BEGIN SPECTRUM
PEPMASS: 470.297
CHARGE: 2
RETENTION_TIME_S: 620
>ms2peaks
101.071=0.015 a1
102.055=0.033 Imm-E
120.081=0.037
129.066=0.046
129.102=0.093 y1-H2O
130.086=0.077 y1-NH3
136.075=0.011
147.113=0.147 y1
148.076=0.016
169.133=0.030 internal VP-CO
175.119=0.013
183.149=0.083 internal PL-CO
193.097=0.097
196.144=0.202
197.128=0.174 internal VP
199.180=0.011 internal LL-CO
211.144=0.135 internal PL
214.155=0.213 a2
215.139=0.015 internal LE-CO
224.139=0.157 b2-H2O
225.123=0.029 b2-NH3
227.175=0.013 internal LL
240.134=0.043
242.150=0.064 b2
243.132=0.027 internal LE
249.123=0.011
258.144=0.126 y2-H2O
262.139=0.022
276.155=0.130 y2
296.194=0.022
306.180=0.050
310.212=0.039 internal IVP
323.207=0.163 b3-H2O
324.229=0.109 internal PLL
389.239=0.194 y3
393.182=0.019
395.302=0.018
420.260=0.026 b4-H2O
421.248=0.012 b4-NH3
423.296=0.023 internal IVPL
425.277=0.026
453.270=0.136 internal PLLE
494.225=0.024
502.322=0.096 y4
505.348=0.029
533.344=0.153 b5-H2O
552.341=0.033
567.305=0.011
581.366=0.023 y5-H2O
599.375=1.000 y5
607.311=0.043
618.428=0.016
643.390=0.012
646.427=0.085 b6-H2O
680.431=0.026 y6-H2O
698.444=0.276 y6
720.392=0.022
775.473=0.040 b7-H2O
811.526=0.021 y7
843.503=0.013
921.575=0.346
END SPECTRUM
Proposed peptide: QIVPLLEK
Probability correct: 80%
Next best: QLVPILEK [20%]

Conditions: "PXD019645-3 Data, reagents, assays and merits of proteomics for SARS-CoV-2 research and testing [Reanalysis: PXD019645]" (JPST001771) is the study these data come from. Sample details: material: cells. Peptides were generated by digestion with trypsin. The instrument was Orbitrap Fusion Lumos.